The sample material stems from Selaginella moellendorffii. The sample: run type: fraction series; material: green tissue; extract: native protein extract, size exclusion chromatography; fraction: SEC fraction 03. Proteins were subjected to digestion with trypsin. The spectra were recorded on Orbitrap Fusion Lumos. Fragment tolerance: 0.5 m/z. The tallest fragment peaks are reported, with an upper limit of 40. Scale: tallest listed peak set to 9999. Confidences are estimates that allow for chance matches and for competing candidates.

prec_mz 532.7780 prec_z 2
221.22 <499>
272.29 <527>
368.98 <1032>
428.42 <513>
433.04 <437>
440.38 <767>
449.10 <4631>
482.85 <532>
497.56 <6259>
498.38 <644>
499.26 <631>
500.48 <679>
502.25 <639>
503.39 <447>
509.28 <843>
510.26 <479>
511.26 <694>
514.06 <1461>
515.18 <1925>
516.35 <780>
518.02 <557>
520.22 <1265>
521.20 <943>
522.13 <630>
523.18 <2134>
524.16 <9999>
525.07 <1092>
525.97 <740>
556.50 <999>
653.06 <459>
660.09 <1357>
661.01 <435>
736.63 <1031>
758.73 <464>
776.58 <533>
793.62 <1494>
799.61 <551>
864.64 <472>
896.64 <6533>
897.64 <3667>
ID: APPNEGAGVPR, probability 0.99
Mass error: +0.4 ppm
Annotation:
221.22 <499> <none>
272.29 <527> <y2>
368.98 <1032> <none>
428.42 <513> <y4>
433.04 <437> <none>
440.38 <767> <none>
449.10 <4631> <y9²⁺>
482.85 <532> <none>
497.56 <6259> <y10²⁺>
498.38 <644> <none>
499.26 <631> <none>
500.48 <679> <none>
502.25 <639> <none>
503.39 <447> <none>
509.28 <843> <b5>
510.26 <479> <none>
511.26 <694> <none>
514.06 <1461> <none>
515.18 <1925> <none>
516.35 <780> <none>
518.02 <557> <none>
520.22 <1265> <none>
521.20 <943> <none>
522.13 <630> <none>
523.18 <2134> <none>
524.16 <9999> <parent-H2O²⁺>
525.07 <1092> <none>
525.97 <740> <none>
556.50 <999> <y6>
653.06 <459> <none>
660.09 <1357> <none>
661.01 <435> <none>
736.63 <1031> <none>
758.73 <464> <none>
776.58 <533> <b9-NH3>
793.62 <1494> <b9>
799.61 <551> <y8>
864.64 <472> <none>
896.64 <6533> <y9>
897.64 <3667> <y9 13C>